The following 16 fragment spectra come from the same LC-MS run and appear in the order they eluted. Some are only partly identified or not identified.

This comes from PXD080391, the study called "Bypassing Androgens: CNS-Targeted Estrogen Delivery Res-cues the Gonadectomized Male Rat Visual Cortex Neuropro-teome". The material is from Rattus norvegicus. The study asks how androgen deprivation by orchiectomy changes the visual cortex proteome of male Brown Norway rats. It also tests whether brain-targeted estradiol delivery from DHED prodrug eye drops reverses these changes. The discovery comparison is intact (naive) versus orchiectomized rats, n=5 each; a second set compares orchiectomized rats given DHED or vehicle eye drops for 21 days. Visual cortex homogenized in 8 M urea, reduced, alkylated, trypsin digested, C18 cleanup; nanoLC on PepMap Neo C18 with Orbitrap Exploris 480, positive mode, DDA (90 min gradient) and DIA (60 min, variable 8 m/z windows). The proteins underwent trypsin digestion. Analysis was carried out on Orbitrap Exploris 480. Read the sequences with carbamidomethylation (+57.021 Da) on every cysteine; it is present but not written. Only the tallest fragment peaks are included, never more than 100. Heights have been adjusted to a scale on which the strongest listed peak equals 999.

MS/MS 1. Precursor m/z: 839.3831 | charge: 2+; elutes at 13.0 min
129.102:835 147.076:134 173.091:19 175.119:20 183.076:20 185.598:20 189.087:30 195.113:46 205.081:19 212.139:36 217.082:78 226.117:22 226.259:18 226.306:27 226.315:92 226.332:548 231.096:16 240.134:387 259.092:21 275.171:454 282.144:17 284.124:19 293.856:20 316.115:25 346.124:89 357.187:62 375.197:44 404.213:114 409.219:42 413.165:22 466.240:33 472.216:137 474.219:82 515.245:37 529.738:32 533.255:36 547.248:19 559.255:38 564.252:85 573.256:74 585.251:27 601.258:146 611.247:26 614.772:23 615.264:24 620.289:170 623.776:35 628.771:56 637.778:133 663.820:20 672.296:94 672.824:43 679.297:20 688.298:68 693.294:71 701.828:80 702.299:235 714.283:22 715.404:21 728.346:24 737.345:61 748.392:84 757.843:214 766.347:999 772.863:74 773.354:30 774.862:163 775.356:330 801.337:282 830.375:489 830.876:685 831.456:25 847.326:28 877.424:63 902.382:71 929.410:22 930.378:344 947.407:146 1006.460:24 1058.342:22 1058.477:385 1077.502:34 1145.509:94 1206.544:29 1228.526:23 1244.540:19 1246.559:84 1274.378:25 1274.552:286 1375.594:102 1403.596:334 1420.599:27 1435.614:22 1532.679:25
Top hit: no confident match

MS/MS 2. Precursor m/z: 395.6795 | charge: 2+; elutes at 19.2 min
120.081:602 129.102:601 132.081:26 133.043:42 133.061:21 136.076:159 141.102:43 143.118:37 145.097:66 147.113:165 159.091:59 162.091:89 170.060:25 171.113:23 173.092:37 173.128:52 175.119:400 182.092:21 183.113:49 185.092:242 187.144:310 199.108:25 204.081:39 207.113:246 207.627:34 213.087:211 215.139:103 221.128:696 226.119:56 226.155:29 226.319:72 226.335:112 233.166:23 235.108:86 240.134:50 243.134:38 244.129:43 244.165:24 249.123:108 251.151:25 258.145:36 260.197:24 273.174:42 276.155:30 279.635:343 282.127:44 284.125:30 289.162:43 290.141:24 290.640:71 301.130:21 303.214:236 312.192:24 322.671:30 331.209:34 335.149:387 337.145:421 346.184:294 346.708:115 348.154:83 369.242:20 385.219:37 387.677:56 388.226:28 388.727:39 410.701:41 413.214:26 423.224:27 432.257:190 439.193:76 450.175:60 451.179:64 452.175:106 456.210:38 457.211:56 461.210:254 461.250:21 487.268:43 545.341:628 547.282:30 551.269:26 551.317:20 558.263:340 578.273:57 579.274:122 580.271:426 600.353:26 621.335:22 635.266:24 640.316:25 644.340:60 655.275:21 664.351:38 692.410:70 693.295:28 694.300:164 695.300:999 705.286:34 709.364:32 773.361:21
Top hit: unassigned

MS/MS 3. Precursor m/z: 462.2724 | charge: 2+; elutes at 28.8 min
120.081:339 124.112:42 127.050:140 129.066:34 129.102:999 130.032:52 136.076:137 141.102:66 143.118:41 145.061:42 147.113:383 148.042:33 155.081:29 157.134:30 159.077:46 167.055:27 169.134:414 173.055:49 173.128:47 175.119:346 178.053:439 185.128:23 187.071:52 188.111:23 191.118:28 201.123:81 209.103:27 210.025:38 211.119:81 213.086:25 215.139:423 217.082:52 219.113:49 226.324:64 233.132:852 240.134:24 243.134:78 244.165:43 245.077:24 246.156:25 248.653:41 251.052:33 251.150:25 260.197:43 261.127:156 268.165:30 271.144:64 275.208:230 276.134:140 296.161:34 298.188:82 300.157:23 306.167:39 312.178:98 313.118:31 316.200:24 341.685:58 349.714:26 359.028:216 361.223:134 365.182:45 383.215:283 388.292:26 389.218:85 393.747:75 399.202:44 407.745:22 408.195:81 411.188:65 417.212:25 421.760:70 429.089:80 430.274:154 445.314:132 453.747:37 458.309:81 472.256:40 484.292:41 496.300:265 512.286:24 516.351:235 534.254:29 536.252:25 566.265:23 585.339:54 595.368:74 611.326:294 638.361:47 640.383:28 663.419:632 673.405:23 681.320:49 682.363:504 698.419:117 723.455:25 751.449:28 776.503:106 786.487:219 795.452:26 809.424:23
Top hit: M[Oxidation]IFAGIKK
How sure: probable, 85%
Not ruled out: M[Oxidation]IFAGKIK (unlikely, 5%)
The evidence is split between these peptides.
Elemental formula: C43H74N10O10S
Theoretical neutral mass: 922.5310 Da
Fragment assignments (top candidate): 129.102 [y1-H2O]; 233.132 [a2]; 663.419 [y6]; 147.113 [y1]; 120.081 [imm(F)]; 516.351 [y5]; 275.208 [y2]; 261.127 [b2]; 430.274 [prec-CH4SO 2+]; 276.134 [int FAG]; 445.314 [y4]; 776.503 [y7]; 389.218 [b7 2+]; 408.195 [b3]; 585.339 [b6-CH4SO]; 472.256 [b5-CH4SO]; 388.292 [y3]; 536.252 [b5]

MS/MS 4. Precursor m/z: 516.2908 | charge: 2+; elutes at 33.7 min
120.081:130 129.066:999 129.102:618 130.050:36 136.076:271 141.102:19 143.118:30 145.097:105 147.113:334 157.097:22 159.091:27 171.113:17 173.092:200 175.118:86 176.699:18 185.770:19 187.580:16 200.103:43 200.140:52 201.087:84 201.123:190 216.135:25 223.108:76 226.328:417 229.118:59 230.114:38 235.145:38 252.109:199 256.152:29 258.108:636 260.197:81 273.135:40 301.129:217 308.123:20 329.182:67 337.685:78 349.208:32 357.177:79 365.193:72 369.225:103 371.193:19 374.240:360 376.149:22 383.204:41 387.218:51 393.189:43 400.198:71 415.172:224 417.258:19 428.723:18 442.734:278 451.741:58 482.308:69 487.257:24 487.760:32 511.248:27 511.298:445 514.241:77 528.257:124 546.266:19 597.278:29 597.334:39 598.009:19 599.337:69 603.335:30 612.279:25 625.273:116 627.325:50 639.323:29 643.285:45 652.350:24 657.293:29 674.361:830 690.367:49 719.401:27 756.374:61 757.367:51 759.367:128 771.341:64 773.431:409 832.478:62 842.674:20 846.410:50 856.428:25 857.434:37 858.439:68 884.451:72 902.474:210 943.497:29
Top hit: none found

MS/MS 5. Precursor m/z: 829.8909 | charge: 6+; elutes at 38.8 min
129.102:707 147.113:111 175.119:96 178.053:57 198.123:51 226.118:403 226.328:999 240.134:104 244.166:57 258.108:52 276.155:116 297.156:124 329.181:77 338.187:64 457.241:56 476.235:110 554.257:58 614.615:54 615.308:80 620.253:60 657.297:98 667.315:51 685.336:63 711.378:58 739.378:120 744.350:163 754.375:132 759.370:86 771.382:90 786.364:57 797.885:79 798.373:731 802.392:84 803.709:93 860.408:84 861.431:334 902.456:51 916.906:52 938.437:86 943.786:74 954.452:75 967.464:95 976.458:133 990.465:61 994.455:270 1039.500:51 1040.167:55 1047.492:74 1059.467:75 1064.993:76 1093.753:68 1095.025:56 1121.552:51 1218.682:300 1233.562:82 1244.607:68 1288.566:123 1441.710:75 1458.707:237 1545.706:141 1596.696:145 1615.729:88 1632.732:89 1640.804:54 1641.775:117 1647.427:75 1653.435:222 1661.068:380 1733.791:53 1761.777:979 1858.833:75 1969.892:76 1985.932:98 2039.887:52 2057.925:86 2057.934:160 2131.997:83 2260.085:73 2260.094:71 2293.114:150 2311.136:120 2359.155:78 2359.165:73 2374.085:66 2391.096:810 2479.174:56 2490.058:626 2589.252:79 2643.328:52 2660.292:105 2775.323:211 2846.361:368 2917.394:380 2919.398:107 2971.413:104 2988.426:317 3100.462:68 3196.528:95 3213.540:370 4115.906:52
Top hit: no reliable match

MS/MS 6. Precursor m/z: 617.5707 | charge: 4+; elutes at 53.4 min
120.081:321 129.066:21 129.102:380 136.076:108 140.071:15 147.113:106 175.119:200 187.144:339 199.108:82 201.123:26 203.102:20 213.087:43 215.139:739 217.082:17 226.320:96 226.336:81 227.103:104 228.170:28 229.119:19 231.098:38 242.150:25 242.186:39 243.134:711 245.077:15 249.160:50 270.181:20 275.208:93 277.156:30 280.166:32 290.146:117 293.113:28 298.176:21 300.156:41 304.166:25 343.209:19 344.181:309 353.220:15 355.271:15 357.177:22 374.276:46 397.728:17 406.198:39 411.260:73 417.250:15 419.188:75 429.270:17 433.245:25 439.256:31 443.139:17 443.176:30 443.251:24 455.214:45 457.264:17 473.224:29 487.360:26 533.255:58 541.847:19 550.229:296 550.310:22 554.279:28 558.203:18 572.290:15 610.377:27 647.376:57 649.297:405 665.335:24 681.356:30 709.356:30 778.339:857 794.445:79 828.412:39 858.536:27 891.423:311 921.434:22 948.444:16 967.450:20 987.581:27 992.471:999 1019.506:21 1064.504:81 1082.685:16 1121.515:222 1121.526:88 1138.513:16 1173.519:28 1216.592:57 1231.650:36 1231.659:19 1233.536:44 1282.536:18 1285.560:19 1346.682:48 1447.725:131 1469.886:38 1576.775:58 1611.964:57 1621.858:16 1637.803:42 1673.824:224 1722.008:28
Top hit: no reliable match

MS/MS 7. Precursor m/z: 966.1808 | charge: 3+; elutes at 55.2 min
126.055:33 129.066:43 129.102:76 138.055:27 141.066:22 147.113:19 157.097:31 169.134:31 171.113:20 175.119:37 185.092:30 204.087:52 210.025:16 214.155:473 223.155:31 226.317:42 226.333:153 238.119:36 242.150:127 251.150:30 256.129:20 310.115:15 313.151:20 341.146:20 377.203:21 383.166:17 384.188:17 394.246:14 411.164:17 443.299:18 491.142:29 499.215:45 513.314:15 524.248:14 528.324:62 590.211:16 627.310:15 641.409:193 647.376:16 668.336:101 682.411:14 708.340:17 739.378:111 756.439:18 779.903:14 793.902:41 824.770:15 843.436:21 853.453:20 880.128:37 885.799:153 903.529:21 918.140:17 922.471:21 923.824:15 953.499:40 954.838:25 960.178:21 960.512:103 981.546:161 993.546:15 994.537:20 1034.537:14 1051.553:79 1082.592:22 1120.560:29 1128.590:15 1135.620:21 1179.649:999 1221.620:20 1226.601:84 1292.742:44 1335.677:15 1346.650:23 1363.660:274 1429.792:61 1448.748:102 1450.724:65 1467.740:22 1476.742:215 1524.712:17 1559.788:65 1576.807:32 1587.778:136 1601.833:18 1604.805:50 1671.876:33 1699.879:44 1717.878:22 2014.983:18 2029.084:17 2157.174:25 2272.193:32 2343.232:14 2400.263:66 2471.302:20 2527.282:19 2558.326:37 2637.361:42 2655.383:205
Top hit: QLPSAGADKNLVTGDHIPTPQDLPQRK
How sure: confident, 99%
Elemental formula: C125H206N38O41
Theoretical neutral mass: 2895.5203 Da
Protein's organism: Rattus norvegicus
Fragment assignments: 1179.649 [y10]; 214.155 [a2]; 2655.383 [y25]; 641.409 [y5]; 981.546 [y8]; 885.799 [y25 3+]; 1587.778 [b16-NH3]; 242.150 [b2]; 960.512 [prec-NH3 3+]; 129.102 [y1-H2O]; 2400.263 [y22]; 1450.724 [b15-NH3]; 528.324 [y4]; 1429.792 [y12]; 1604.805 [b16]; 499.215 [int PSAGAD]; 1699.879 [b17-H2O]; 1292.742 [y11]; 129.066 [int AG]; 2637.361 [y25-H2O]; 793.902 [b16-H2O 2+]; 2558.326 [y24]; 238.119 [int PSA-H2O]; 1576.807 [a16]; 2272.193 [y20]; 223.155 [int HI-CO]; 157.097 [int PS-CO]; 185.092 [int PS]; 251.150 [int HI]; 2157.174 [y19]; 1467.740 [b15]; 1082.592 [y9]; 1717.878 [b17]; 960.178 [prec-H2O 3+]; 843.436 [y15-NH3 2+]; 341.146 [int PQD]; 853.453 [y24 3+]; 313.151 [int PSAG]; 2471.302 [y23]; 256.129 [int PSA]; 147.113 [y1]; 1601.833 [y14]; 756.439 [y6]; 384.188 [int PSAGA]; 2029.084 [y18]; 411.164 [int TGDH]; 310.115 [int GDH]; 1335.677 [b14-NH3]; 2343.232 [y21]

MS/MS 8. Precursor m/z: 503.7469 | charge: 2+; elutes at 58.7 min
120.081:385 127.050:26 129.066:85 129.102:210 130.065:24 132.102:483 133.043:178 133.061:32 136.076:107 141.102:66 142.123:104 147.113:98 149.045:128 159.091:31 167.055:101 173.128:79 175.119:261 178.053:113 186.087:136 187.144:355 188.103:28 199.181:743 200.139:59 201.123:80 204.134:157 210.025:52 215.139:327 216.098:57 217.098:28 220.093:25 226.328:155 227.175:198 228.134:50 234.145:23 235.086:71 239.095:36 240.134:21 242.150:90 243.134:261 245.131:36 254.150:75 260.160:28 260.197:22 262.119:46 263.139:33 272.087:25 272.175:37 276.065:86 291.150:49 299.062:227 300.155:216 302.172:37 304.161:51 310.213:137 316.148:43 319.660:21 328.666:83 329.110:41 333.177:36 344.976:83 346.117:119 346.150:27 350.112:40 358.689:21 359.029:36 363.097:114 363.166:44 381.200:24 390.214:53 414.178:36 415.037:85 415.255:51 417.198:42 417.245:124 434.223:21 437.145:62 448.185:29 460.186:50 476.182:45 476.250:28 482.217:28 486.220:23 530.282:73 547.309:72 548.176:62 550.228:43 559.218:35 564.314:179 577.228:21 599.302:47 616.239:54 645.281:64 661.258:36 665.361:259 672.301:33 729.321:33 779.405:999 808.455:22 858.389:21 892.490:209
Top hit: ITISDCGQL
How sure: probable, 85%
Not ruled out: something else (unlikely, 15%)
Elemental formula: C41H71N11O16S
Theoretical neutral mass: 1005.4801 Da
Fragment assignments: 132.102 [y1]; 187.144 [a2]; 215.139 [b2]; 243.134 [y2-NH3]; 300.155 [y3-NH3]; 133.043 [imm(C(cam))]; 310.213 [b3-H2O]; 346.117 [int CGQ]; 363.097 [int SDC]; 242.150 [y2-H2O]; 530.282 [b5]; 415.255 [b4]; 460.186 [y4-NH3]; 476.182 [int ISDC]; 316.148 [int ISD]; 417.198 [int TISD]; 302.172 [int TIS]; 661.258 [y6-H2O]; 672.301 [b6-H2O]; 729.321 [b7-H2O]; 260.160 [y2]
Further peaks fit a co-eluting peptide: LLNTFLER, charge 2, m/z 503.29; its peaks: 175.119 [y1]; 227.175 [b2]; 304.161 [y2]; 417.245 [y3]; 564.314 [y4]; 665.361 [y5]; 779.405 [y6]; 892.490 [y7]

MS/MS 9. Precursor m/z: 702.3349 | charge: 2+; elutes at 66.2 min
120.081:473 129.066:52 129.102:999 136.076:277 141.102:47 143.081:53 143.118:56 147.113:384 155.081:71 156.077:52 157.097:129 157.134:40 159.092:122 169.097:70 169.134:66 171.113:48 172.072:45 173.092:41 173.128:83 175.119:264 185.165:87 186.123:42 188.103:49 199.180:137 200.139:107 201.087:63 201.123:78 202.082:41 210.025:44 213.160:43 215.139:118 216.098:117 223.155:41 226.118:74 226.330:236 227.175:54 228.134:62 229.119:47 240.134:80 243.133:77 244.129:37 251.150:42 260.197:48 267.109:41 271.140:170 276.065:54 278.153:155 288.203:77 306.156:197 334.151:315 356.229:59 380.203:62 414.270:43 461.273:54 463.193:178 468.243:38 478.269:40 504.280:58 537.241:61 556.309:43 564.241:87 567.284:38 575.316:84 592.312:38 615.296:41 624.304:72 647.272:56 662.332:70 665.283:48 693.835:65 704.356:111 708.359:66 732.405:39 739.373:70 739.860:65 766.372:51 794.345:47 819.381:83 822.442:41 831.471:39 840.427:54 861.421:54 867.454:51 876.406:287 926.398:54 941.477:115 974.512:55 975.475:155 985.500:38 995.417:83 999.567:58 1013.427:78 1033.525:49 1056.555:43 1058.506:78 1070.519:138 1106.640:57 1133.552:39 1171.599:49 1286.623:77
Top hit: unknown

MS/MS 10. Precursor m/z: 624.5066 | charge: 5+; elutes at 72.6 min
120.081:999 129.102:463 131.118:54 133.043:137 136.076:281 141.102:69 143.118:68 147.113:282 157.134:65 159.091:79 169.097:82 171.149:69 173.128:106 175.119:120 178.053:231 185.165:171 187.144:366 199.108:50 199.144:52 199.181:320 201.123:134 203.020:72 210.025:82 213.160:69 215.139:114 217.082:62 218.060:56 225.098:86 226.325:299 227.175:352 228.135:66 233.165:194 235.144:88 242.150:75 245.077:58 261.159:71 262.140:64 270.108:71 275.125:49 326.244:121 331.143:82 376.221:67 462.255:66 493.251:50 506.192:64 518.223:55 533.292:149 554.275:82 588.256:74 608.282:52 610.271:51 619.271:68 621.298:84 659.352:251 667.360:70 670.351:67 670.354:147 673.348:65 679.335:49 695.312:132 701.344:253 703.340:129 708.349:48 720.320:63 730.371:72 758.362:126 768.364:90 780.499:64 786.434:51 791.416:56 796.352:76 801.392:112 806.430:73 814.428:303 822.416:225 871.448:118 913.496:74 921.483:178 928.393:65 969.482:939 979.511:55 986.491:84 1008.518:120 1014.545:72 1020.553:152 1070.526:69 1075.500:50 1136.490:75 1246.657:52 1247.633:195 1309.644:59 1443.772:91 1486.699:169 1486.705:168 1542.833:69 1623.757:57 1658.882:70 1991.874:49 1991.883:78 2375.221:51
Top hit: FLSHCLLVTLASH[Oxidation]HPGDFTPAMHASLDK
How sure: possible, 60%
Not ruled out: FLSHCLLVTLASHH[Oxidation]PGDFTPAMHASLDK (unlikely, 20%); something else (unlikely, 20%)
Positional isomers that this scan does not fully resolve.
Fragment assignments (top candidate): 120.081 [imm(F)]; 969.482 [y9]; 129.102 [y1-H2O]; 147.113 [y1]; 233.165 [a2]; 1486.699 [y14]; 1486.705 [b27 2+]; 533.292 [y5]; 133.043 [imm(C(cam))]; 758.362 [b6]; 326.244 [int LLV]; 871.448 [b7]; 801.392 [y7]; 730.371 [a6]; 261.159 [b2]; 270.108 [int PGD]; 1070.526 [y10]; 670.351 [y6]; 462.255 [y4]; 262.140 [y2]; 1623.757 [y15]; 518.223 [int PGDFT]

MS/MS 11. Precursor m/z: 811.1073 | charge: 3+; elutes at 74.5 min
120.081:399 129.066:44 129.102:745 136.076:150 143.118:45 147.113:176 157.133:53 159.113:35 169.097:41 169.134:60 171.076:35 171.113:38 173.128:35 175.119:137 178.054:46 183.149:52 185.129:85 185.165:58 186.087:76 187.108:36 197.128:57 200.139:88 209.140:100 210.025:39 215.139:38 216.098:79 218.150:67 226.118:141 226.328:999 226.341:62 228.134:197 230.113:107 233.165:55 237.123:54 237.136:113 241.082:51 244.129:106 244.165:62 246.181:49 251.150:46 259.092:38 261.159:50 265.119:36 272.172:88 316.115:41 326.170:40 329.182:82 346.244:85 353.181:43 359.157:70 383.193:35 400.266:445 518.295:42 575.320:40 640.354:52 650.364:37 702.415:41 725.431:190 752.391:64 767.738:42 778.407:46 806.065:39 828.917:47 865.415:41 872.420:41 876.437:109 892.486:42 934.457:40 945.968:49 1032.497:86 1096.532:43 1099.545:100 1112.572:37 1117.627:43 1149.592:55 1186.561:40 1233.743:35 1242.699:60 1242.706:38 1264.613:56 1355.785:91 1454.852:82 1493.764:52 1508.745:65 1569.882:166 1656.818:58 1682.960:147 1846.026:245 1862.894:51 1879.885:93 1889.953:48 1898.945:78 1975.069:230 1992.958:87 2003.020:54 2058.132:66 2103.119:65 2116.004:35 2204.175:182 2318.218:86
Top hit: INTQEYLDVLGRPMVLAGDKAK
How sure: confident, 99%
Elemental formula: C107H179N29O33S
Theoretical neutral mass: 2430.2941 Da
Protein's organism: Rattus norvegicus
Fragment assignments: 129.102 [y1-H2O]; 1846.026 [y17]; 1975.069 [y18]; 228.134 [b2]; 2204.175 [y20]; 147.113 [y1]; 1569.882 [y15]; 136.076 [imm(Y)]; 1682.960 [y16]; 1355.785 [y13]; 200.139 [a2]; 2318.218 [y21]; 346.244 [y3]; 329.182 [b3]; 1454.852 [y14]; 359.157 [int TQE]; 218.150 [y2]; 2103.119 [y19]; 1242.699 [y12]; 518.295 [y5]; 702.415 [y7]

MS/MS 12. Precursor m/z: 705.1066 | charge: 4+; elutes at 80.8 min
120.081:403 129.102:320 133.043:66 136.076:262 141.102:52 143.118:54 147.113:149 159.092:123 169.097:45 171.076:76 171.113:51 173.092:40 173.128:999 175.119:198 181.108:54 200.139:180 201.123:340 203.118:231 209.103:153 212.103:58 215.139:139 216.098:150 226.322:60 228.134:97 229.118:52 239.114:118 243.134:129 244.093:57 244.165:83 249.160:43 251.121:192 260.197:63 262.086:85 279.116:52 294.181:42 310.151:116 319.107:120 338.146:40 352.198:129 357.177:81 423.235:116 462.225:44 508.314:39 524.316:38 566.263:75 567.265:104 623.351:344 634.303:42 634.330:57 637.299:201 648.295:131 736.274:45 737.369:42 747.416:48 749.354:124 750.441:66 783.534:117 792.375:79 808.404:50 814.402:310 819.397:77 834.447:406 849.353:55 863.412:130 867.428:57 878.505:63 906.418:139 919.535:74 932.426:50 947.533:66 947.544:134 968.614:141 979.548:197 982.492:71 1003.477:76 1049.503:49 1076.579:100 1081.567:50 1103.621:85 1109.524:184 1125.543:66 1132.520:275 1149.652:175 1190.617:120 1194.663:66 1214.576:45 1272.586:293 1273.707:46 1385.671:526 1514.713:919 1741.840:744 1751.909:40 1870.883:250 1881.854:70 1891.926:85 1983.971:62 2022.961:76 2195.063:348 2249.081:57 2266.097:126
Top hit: SLITHAPNLENIELYWNSYNNRR
How sure: confident, 99%
Elemental formula: C125H189N37O38
Theoretical neutral mass: 2816.3994 Da
Protein's organism: Rattus norvegicus
Fragment assignments: 173.128 [a2]; 1514.713 [y11]; 1741.840 [y13]; 1385.671 [y10]; 834.447 [b8]; 2195.063 [y17]; 623.351 [b6]; 201.123 [b2]; 814.402 [y12 2+]; 1272.586 [y9]; 136.076 [imm(Y)]; 1870.883 [y14]; 175.119 [y1]; 1109.524 [y8]; 200.139 [int NL-CO]; 209.103 [int HA]; 216.098 [int EN-CO]; 906.418 [y7-NH3]; 215.139 [int IT]; 243.134 [int LE]; 352.198 [int ITH]; 2266.097 [y18]; 749.354 [y11-NH3 2+]; 159.092 [imm(W)]; 1190.617 [b11]; 239.114 [int TH]; 423.235 [int ITHA]; 310.151 [int THA]; 1076.579 [b10]; 228.134 [int NL]; 357.177 [int NLE]; 792.375 [y6-NH3]; 919.535 [a9]; 947.533 [b9]; 1983.971 [y15]; 212.103 [int PN]; 2249.081 [y18-NH3]; 244.093 [int EN]; 181.108 [int HA-CO]; 141.102 [int AP-CO]; 1049.503 [y16 2+]; 169.097 [int AP]; 462.225 [y7 2+]

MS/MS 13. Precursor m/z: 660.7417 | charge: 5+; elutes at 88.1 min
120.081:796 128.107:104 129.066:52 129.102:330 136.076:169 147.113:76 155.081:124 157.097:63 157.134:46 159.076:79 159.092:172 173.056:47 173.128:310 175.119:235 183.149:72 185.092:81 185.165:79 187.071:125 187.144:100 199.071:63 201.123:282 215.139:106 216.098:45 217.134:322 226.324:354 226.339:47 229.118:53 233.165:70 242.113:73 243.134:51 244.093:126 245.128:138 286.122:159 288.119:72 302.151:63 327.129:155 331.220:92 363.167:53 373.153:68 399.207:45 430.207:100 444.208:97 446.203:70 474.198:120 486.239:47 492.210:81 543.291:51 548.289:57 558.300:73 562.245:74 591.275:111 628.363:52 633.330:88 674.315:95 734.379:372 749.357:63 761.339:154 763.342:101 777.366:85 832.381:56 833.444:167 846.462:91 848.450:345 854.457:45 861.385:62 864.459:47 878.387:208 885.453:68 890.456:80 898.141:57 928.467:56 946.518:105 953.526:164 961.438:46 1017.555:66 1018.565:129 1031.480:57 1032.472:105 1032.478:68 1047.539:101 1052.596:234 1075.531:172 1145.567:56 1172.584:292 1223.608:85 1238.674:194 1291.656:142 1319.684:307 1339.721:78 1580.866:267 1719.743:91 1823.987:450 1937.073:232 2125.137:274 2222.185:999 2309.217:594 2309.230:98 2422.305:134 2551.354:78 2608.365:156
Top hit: no reliable match

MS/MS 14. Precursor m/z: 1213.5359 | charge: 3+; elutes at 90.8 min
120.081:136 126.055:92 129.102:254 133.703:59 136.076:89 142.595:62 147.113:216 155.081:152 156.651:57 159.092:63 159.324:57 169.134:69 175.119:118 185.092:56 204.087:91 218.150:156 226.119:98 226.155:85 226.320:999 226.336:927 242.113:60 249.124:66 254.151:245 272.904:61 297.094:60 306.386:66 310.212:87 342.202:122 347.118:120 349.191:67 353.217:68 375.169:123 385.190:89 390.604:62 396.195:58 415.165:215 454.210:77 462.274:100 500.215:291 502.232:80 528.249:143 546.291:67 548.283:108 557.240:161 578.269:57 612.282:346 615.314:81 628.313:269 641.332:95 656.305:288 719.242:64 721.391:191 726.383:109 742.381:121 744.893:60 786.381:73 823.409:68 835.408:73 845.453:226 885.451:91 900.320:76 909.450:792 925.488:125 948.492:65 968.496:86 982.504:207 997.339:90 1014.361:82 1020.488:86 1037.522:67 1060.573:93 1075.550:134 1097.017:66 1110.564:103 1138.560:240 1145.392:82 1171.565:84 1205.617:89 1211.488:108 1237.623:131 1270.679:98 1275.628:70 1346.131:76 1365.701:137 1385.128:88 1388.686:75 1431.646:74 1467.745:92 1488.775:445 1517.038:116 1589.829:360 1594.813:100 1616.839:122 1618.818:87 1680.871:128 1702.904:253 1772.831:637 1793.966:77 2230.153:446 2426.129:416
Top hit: unassigned
Several fragments fit a peptide of similar m/z: CWSSDTYNPVPGVMDGVPSSNNYQGGFGTTLMAK, charge 3, m/z 1213.20; its peaks: 147.113 [y1]; 218.150 [y2]; 347.118 [b2]; 349.191 [y3]; 462.274 [y4]; 721.391 [y7]; 900.320 [b7]; 982.504 [y10]; 1014.361 [b8]; 1110.564 [y11]; 1772.831 [y17]

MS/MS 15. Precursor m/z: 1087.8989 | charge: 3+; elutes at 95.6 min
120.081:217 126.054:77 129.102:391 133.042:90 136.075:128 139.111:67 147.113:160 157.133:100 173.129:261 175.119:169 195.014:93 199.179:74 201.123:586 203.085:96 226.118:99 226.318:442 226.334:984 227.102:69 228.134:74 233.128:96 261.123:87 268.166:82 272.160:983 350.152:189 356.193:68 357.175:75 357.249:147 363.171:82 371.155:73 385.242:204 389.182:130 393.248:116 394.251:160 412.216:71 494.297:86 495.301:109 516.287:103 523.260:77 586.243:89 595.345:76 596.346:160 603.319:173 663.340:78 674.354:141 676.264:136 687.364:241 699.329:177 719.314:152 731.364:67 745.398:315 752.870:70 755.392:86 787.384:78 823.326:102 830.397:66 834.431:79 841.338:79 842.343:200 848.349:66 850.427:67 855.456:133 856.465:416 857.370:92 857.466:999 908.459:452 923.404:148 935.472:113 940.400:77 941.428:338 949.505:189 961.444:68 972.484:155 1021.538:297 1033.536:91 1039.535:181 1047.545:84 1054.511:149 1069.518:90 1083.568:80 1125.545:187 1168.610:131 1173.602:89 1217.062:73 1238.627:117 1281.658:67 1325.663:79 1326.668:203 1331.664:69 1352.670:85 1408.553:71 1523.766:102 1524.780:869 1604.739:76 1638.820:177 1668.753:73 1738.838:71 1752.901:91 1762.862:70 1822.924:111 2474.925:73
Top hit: not identified

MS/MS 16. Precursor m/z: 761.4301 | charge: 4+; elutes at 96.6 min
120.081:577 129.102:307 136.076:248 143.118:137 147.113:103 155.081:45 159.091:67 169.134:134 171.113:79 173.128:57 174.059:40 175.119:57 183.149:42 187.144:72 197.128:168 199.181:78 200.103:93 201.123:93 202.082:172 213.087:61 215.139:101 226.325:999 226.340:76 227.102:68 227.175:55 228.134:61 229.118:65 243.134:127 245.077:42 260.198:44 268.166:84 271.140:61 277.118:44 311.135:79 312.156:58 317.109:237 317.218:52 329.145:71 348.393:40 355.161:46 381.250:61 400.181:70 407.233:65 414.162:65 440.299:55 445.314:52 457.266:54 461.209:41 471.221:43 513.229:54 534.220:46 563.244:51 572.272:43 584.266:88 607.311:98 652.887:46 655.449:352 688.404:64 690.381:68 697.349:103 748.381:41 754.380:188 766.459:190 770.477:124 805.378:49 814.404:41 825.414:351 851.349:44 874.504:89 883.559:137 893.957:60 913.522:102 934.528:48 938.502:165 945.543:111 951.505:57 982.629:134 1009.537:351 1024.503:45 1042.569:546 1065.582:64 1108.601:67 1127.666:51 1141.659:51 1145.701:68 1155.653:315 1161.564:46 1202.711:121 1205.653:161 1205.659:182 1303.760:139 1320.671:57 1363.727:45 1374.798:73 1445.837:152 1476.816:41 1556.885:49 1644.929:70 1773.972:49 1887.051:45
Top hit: not identified